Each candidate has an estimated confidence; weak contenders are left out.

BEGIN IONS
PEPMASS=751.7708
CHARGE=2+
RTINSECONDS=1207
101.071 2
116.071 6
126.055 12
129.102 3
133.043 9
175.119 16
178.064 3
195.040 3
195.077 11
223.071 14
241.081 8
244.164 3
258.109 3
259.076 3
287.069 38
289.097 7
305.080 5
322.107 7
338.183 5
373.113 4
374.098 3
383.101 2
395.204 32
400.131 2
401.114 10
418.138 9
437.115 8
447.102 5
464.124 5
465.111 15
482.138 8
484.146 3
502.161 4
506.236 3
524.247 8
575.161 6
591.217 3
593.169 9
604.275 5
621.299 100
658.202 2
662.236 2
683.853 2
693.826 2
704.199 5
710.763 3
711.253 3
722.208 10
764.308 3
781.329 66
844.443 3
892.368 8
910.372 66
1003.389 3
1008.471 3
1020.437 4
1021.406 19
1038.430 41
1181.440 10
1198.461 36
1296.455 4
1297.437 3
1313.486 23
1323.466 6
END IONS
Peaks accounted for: y1 (175.119), y2 (338.183), y3 (395.204), y4 (524.247), y5 (621.299), y6 (781.329), y7 (910.372), y8 (1038.430), y9 (1198.461), y10 (1313.486), b2 (305.080), b3 (465.111), b4 (593.169), b5 (722.208), y4-H2O (506.236), y5-NH3 (604.275), y6-NH3 (764.308), y7-H2O (892.368), y8-NH3 (1021.406), y9-NH3 (1181.440), y9-NH3²⁺ (591.217), y10-NH3 (1296.455), b2-CH4SO (241.081), b2-H2O (287.069), b3-CH4SO (401.114), b3-H2O (447.102), b4-H2O (575.161), b5-H2O (704.199), a3 (437.115), internal QE (258.109), internal C(cam)Q (289.097), internal C(cam)QE-H2O (400.131), internal C(cam)QE (418.138), imm Q (101.071), imm C(cam) (133.043)
Possible identities:
1. (ac)-M(ox)DC(cam)QEC(cam)PEGYR (0.99)
Molecular formula: C58H87N17O24S3
Theoretical neutral mass: 1501.5272 Da
Precursor error: -0.1 ppm
Organism: Homo sapiens
Measured neutral mass: 1501.527 Da
Residues whose order the peaks leave open: none

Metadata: The sample was sourced from Homo sapiens. For digestion, trypsin was used. Fragmentation method: HCD.